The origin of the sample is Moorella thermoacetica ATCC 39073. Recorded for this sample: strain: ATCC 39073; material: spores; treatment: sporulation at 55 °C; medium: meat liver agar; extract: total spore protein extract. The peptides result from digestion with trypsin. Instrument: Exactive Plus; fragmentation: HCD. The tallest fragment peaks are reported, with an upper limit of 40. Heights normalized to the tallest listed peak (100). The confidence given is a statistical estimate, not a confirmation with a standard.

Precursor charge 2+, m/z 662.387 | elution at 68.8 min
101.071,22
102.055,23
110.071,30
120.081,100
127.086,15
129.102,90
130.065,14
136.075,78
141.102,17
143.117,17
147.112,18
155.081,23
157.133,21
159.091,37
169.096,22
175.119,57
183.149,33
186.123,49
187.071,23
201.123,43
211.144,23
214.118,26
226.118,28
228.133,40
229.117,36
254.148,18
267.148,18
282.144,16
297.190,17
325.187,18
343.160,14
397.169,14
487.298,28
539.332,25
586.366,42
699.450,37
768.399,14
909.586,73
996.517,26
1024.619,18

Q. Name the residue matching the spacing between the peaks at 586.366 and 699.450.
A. Delta = 113.084; match: leucine or isoleucine (L/I) (residue mass 113.084).

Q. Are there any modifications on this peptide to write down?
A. None.

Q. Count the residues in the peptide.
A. It contains 13 residues.

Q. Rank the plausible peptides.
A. EGLDPLLVAAVAR (very high, 99%)

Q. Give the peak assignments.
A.
- 102.055: a1
- 175.119: y1
- 187.071: b2
- 282.144: b3-18
- 397.169: b4-18
- 487.298: y5
- 586.366: y6
- 699.450: y7
- 909.586: y9
- 1024.619: y10

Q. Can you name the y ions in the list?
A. y1, y5, y6, y7, y9 and y10.